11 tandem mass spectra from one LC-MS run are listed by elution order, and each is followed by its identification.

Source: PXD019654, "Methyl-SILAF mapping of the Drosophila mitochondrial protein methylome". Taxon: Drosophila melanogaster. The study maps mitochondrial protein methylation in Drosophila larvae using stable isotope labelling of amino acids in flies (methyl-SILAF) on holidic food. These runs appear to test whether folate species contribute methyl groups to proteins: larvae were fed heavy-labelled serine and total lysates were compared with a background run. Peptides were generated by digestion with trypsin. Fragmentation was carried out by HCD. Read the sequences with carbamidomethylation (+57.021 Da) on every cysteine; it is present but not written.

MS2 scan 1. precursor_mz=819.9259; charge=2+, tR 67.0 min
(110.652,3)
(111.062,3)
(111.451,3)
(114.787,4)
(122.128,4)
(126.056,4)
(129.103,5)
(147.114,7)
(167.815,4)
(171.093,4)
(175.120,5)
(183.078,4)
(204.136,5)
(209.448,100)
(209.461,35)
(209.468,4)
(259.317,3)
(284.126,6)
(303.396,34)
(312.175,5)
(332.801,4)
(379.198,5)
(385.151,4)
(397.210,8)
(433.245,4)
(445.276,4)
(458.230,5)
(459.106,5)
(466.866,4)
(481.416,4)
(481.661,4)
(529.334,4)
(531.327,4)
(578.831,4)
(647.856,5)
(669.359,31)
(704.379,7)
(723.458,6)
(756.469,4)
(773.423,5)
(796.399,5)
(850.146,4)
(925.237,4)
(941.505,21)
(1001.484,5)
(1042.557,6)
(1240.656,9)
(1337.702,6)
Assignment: [Acetyl]-SATPPTTPAPTAAASAGK
Match confidence: strong, 90%
Runners-up: none in contention
Theoretical neutral mass: 1637.8261 Da
Error: +6.8 ppm
Bonds covered: 8 of 17
Order not fixed by the main ion series: S1-T3, P5-T6, P8-A9, P10-A13, A14-A16
Fragment annotation: 147.114 y1; 204.136 y2; 433.245 y5; 773.423 y9; 941.505 y11; 1042.557 y12; 1240.656 y14; 1337.702 y15; 669.359 y15^2+; 129.103 y1-H2O; 183.078 b2-H2O; 284.126 b3-H2O; 397.210 internal TPPT

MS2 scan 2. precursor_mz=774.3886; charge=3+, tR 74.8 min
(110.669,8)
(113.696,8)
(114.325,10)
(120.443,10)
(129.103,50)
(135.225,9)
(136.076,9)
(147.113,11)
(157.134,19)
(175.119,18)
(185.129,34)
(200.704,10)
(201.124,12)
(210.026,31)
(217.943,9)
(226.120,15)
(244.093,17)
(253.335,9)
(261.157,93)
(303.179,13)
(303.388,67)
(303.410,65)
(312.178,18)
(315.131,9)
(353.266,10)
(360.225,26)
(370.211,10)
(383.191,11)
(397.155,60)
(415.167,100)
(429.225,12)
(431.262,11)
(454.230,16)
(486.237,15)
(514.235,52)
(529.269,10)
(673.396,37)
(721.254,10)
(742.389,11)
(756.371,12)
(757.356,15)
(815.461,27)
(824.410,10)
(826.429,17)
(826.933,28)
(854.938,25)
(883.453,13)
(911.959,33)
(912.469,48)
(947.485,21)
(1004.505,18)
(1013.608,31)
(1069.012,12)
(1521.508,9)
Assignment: LAENAGGGPANGGQSELLRPEQR
Match confidence: strong, 90%
Runners-up: none in contention
Theoretical neutral mass: 2320.1520 Da
Error: -3.4 ppm
Bonds covered: 11 of 22
Order not fixed by the main ion series: L1-A2, P9-A10, N11-R19, P20-E21
Fragment annotation: 175.119 y1; 303.179 y2; 529.269 y4; 742.389 y13^2+; 826.429 y15^2+; 854.938 y16^2+; 883.453 y17^2+; 911.959 y18^2+; 947.485 y19^2+; 1004.505 y20^2+; 1069.012 y21^2+; 185.129 b2; 157.134 a2; 826.933 y15^2+ isotope; 912.469 y18^2+ isotope

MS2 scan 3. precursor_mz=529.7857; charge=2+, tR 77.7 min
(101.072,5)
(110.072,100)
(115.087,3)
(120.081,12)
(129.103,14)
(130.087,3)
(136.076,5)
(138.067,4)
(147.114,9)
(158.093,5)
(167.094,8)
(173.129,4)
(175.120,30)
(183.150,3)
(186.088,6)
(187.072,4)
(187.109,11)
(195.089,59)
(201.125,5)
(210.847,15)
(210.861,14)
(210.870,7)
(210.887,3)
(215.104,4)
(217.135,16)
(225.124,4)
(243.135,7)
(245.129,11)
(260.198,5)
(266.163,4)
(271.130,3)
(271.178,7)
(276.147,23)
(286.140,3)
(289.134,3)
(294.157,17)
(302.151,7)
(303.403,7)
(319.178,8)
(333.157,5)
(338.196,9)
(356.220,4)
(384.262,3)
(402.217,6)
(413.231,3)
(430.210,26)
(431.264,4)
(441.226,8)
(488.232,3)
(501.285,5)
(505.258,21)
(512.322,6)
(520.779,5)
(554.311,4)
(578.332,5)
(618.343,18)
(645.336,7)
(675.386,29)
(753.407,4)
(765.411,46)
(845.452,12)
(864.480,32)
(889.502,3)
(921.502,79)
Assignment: HGVFIGAAMR
Match confidence: very strong, 99%
Runners-up: none in contention
Theoretical neutral mass: 1057.5491 Da
Error: +7.3 ppm
Bonds covered: 7 of 9
Order not fixed by the main ion series: G6-A8
Fragment annotation: 175.120 y1; 505.258 y5; 618.343 y6; 765.411 y7; 864.480 y8; 921.502 y9; 195.089 b2; 294.157 b3; 441.226 b4; 554.311 b5; 753.407 b8; 158.093 y1-NH3; 289.134 y2-NH3; 488.232 y5-NH3; 276.147 b3-H2O; 167.094 a2; 266.163 a3; 413.231 a4; 520.779 precursor-H2O^2+; 110.072 immonium H; 120.081 immonium F

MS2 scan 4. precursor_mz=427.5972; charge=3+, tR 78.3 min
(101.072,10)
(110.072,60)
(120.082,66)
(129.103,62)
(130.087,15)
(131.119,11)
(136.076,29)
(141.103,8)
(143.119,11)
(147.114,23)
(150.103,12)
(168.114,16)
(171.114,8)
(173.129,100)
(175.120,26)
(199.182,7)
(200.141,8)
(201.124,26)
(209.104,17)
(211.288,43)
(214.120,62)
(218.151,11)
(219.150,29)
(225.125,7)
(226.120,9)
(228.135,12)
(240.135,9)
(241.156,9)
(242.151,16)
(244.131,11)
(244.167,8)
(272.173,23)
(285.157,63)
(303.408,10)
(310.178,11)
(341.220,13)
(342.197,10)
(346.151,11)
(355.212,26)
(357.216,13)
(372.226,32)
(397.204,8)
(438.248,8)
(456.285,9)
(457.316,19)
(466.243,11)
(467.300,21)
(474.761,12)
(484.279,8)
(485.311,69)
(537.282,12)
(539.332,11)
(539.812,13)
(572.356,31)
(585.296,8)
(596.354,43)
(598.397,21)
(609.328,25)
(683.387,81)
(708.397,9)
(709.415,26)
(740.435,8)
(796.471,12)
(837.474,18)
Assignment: KGSVLLSGLAHAK
Match confidence: very strong, 99%
Runners-up: none in contention
Theoretical neutral mass: 1279.7612 Da
Error: +6.7 ppm
Bonds covered: 8 of 12
Order not fixed by the main ion series: K1-V4, L9-A10
Fragment annotation: 147.114 y1; 218.151 y2; 355.212 y3; 539.332 y5; 596.354 y6; 683.387 y7; 342.197 y7^2+; 796.471 y8; 372.226 b4; 485.311 b5; 598.397 b6; 129.103 y1-H2O; 130.087 y1-NH3; 200.141 y2-H2O; 201.124 y2-NH3; 168.114 b2-H2O; 467.300 b5-H2O; 457.316 a5; 226.120 internal GSV-H2O; 242.151 internal GLA; 244.131 internal GSV; 357.216 internal GSVL; 110.072 immonium H

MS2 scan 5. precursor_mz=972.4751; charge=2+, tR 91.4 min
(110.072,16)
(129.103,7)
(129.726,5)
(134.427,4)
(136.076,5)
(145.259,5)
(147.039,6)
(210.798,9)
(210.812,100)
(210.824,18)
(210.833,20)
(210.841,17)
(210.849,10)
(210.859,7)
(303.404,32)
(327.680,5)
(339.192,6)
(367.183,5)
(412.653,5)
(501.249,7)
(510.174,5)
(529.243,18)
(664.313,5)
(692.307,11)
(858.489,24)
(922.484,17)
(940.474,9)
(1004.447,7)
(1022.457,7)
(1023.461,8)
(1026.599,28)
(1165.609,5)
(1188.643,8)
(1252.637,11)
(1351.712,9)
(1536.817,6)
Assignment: DYLHYSKDPVAIGYM[Oxidation]R
Match confidence: strong, 90%
Runners-up: none in contention
Theoretical neutral mass: 1942.9247 Da
Error: +5.6 ppm
Bonds covered: 4 of 15
Order not fixed by the main ion series: D1-H4, K7-D8, P9-R16
Fragment annotation: 922.484 y8; 1165.609 y10; 1252.637 y11; 529.243 b4; 692.307 b5; 1022.457 b8; 858.489 y8-CH4SO; 1188.643 y11-CH4SO; 1351.712 y12-CH4SO; 1004.447 b8-H2O; 501.249 a4; 664.313 a5; 940.474 precursor-CH4SO^2+; 110.072 immonium H; 136.076 immonium Y; 1023.461 b8 isotope

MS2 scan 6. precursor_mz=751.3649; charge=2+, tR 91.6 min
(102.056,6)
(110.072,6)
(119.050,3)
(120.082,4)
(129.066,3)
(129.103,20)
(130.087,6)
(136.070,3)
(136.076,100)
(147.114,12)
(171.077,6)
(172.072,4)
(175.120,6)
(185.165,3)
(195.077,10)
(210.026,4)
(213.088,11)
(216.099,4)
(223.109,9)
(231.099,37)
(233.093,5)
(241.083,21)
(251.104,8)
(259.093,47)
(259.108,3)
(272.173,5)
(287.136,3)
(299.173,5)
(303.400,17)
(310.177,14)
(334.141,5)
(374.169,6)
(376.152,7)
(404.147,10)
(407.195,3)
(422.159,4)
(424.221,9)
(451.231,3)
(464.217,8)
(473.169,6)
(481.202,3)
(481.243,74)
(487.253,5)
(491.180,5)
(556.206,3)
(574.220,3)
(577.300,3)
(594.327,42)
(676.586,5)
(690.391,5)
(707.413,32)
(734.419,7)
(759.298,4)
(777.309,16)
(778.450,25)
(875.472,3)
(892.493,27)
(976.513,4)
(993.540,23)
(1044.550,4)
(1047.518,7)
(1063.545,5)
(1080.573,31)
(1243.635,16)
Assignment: EEYSTNALIGNYK
Match confidence: very strong, 99%
Runners-up: none in contention
Theoretical neutral mass: 1500.7096 Da
Error: +3.7 ppm
Bonds covered: 11 of 12
Order not fixed by the main ion series: none
Fragment annotation: 147.114 y1; 310.177 y2; 424.221 y3; 481.243 y4; 594.327 y5; 707.413 y6; 778.450 y7; 892.493 y8; 993.540 y9; 1080.573 y10; 1243.635 y11; 259.093 b2; 422.159 b3; 129.103 y1-H2O; 130.087 y1-NH3; 407.195 y3-NH3; 464.217 y4-NH3; 577.300 y5-NH3; 690.391 y6-NH3; 875.472 y8-NH3; 976.513 y9-NH3; 1063.545 y10-NH3; 241.083 b2-H2O; 404.147 b3-H2O; 491.180 b4-H2O; 777.309 b7-H2O; 102.056 a1; 231.099 a2; 172.072 internal GN; 216.099 internal TN; 223.109 internal YS-CO; 233.093 internal YS-H2O; 251.104 internal YS; 287.136 internal TNA; 299.173 internal NAL; 374.169 internal STNA; 136.076 immonium Y

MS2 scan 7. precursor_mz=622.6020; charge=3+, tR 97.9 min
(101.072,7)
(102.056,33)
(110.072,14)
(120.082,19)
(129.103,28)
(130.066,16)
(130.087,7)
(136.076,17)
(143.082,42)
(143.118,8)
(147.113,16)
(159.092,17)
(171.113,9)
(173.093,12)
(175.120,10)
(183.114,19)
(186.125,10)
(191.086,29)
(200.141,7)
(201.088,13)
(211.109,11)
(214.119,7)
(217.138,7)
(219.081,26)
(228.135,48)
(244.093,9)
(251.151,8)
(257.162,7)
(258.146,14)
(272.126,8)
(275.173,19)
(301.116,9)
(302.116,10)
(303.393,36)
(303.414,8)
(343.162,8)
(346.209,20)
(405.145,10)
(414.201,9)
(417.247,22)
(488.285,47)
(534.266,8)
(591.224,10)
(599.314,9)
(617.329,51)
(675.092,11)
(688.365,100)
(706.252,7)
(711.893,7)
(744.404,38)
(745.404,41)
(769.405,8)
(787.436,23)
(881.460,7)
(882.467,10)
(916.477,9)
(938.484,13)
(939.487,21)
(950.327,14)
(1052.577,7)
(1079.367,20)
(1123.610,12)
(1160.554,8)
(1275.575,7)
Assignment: SMADWDDEEVAEAAAQK
Match confidence: very strong, 99%
Runners-up: none in contention
Theoretical neutral mass: 1864.7785 Da
Error: +3.0 ppm
Bonds covered: 13 of 16
Order not fixed by the main ion series: S1-M2, A3-D4, D7-E8
Fragment annotation: 147.113 y1; 275.173 y2; 346.209 y3; 417.247 y4; 488.285 y5; 617.329 y6; 688.365 y7; 787.436 y8; 916.477 y9; 1160.554 y11; 1275.575 y12; 219.081 b2; 405.145 b4; 591.224 b5; 706.252 b6; 950.327 b8; 1079.367 b9; 129.103 y1-H2O; 130.087 y1-NH3; 257.162 y2-H2O; 258.146 y2-NH3; 599.314 y6-H2O; 191.086 a2; 143.082 internal AA; 143.118 internal VA-CO; 171.113 internal VA; 173.093 internal AE-CO; 201.088 internal AE; 214.119 internal AAA; 272.126 internal AEA; 302.116 internal DW; 343.162 internal AEAA; 101.072 immonium Q; 102.056 immonium E; 159.092 immonium W

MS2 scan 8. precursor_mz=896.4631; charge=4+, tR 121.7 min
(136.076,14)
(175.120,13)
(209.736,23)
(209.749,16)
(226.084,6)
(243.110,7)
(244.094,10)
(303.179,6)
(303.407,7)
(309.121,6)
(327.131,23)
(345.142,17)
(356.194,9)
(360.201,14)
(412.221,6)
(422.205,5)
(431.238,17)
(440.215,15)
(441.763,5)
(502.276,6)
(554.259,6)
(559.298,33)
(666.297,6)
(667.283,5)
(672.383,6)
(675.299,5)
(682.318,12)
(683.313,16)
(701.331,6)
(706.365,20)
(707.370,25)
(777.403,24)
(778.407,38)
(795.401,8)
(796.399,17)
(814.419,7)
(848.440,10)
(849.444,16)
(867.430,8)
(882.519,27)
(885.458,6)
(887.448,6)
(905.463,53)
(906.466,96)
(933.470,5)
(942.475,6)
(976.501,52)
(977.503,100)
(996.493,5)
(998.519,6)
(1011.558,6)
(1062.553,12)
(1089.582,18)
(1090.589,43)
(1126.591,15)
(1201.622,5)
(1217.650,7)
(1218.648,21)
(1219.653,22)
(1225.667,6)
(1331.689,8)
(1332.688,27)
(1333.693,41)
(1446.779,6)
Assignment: QVLQSSHDGLVIRDYGNLQYAVDEPLLQQQR
Match confidence: strong, 90%
Runners-up: none in contention
Theoretical neutral mass: 3581.8227 Da
Error: +0.2 ppm
Bonds covered: 12 of 30
Order not fixed by the main ion series: Q1-L18, Y20-A21
Fragment annotation: 175.120 y1; 303.179 y2; 431.238 y3; 559.298 y4; 672.383 y5; 882.519 y7; 441.763 y7^2+; 1011.558 y8; 1126.591 y9; 1225.667 y10; 998.519 b18^2+; 1062.553 b19^2+; 933.470 b25^3+; 1201.622 y20-NH3^2+; 136.076 immonium Y

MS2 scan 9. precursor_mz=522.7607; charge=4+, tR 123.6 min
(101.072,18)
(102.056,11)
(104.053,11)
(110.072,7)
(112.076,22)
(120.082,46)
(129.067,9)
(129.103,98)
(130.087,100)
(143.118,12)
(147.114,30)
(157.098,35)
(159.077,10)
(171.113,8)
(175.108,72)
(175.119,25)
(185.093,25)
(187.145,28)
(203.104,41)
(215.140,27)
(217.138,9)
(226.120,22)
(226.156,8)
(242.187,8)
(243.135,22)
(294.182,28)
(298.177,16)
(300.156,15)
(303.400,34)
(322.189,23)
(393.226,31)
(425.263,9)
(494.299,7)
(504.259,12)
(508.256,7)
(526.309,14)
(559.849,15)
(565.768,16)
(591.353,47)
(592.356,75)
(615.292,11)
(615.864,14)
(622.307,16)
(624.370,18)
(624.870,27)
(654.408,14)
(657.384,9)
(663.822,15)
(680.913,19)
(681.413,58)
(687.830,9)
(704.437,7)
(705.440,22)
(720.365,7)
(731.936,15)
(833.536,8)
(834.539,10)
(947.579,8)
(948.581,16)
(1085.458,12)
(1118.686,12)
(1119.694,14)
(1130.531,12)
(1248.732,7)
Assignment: IEAAVTEMIDDMDKTHLR
Match confidence: strong, 90%
Runners-up: none in contention
Theoretical neutral mass: 2087.0027 Da
Error: +5.2 ppm
Bonds covered: 9 of 17
Order not fixed by the main ion series: I1-E2, A3-E7, D11-D13, H16-L17
Fragment annotation: 175.119 y1; 425.263 y3; 526.309 y4; 654.408 y5; 508.256 y8^2+; 1130.531 y9; 565.768 y9^2+; 622.307 y10^2+; 687.830 y11^2+; 243.135 b2; 215.140 a2; 102.056 immonium E; 104.053 immonium M; 110.072 immonium H

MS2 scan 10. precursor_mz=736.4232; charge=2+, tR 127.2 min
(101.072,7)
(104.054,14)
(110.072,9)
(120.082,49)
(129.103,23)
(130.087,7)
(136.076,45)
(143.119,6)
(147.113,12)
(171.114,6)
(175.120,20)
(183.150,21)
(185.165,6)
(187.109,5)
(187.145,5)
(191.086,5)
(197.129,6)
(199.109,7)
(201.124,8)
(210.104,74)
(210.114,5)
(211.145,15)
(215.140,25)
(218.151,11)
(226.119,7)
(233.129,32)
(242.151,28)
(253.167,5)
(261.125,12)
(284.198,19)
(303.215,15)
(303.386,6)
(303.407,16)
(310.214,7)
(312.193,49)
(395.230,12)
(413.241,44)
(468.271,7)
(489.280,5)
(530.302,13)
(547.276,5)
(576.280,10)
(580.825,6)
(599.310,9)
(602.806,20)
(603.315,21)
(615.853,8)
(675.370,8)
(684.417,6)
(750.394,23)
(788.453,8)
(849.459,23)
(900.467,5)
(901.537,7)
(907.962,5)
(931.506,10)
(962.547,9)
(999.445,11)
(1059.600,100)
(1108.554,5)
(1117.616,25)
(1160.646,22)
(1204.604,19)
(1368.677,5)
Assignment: AGIISELLKAEEAK
Match confidence: strong, 90%
Runners-up: none in contention
Theoretical neutral mass: 1470.8294 Da
Error: +1.7 ppm
Bonds covered: 8 of 13
Order not fixed by the main ion series: A1-I3, S5-E6, A10-E12
Fragment annotation: 147.113 y1; 218.151 y2; 547.276 y5; 675.370 y6; 788.453 y7; 901.537 y8; 1117.616 y10; 615.853 y11^2+; 242.151 b3; 129.103 y1-H2O; 130.087 y1-NH3; 201.124 y2-NH3; 101.072 a2
Probably co-isolated: YDDVDVSVAVSTDKGLITPIVFNADRK/4 at m/z 735.14, with 303.215 y2; 489.280 y4; 750.394 y6; 849.459 y7; 962.547 y8; 1059.600 y9; 1160.646 y10

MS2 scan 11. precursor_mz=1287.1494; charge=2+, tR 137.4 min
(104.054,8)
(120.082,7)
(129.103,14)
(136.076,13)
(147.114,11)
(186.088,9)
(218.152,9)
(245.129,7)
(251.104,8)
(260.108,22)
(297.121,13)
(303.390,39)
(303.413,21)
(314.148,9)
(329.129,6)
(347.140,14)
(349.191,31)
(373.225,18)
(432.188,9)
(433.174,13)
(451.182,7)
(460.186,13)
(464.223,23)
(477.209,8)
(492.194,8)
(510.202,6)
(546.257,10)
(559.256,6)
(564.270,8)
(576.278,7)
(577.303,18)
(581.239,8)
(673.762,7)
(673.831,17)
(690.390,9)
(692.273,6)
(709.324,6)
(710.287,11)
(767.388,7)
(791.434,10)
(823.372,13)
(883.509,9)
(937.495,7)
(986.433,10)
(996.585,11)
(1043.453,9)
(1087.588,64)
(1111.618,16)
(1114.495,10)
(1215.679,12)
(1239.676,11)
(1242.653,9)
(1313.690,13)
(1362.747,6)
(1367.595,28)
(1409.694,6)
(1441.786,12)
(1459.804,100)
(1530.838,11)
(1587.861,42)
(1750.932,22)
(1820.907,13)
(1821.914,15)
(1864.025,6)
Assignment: MQSYAELYGAPFKPAQTLLDMAK
Match confidence: very strong, 99%
Runners-up: none in contention
Theoretical neutral mass: 2572.2706 Da
Error: +5.3 ppm
Bonds covered: 19 of 22
Order not fixed by the main ion series: M1-Q2, P14-Q16
Fragment annotation: 147.114 y1; 218.152 y2; 349.191 y3; 464.223 y4; 577.303 y5; 690.390 y6; 791.434 y7; 1087.588 y10; 1215.679 y11; 1362.747 y12; 1459.804 y13; 1530.838 y14; 1587.861 y15; 1750.932 y16; 1864.025 y17; 260.108 b2; 347.140 b3; 510.202 b4; 581.239 b5; 710.287 b6; 823.372 b7; 986.433 b8; 1043.453 b9; 1114.495 b10; 129.103 y1-H2O; 1441.786 y13-H2O; 329.129 b3-H2O; 492.194 b4-H2O; 692.273 b6-H2O; 245.129 internal PF; 251.104 internal SY; 373.225 internal PFK; 451.182 internal SYAE; 104.054 immonium M; 120.082 immonium F; 136.076 immonium Y